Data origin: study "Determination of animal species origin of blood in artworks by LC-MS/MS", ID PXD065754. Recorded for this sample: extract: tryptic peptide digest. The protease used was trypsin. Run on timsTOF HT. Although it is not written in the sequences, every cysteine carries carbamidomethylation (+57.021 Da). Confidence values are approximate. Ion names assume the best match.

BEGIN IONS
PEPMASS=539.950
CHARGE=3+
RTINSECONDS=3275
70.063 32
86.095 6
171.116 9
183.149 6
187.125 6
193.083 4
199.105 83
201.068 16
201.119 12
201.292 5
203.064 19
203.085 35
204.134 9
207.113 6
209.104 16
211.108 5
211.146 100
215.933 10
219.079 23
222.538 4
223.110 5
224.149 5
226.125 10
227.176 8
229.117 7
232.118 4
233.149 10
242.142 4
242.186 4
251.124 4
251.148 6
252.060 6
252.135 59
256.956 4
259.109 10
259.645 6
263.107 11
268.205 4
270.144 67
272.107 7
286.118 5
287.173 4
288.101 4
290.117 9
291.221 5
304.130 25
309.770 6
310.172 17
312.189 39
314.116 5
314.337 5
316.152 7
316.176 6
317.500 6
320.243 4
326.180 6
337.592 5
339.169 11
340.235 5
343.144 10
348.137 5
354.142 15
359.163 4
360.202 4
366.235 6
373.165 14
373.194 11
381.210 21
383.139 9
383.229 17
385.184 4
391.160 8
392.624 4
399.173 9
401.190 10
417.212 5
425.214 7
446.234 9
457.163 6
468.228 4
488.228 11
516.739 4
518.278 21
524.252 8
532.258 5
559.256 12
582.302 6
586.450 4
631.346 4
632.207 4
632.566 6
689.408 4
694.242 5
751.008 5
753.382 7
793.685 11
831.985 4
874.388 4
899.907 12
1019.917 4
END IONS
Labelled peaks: {"70.063": "imm P", "86.095": "imm L/I", "183.149": "a2", "211.146": "b2", "251.124": "y4-NH3^2", "252.135": "internal-PTA-H2O", "259.645": "y4^2", "270.144": "internal-PTA", "272.107": "internal-AMS-H2O", "290.117": "internal-AMS", "304.130": "internal-TAM", "310.172": "y2", "312.189": "b3", "316.176": "y5^2", "381.210": "y3", "383.229": "b4", "391.160": "internal-TAMS", "417.212": "y7^2", "518.278": "y4", "559.256": "internal-PTAMSA", "631.346": "y5"}
Top candidate: LPTAMSALSDLHAYK 95%
Mods: none
Chemical formula: C72H116N18O22S
Explained intensity: 41%
Bond coverage: 8 of 14
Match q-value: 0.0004
Specificity: one end was not made by the enzyme
Order taken from the database: L1-P2, M5-L8, S9-D10, Y14-K15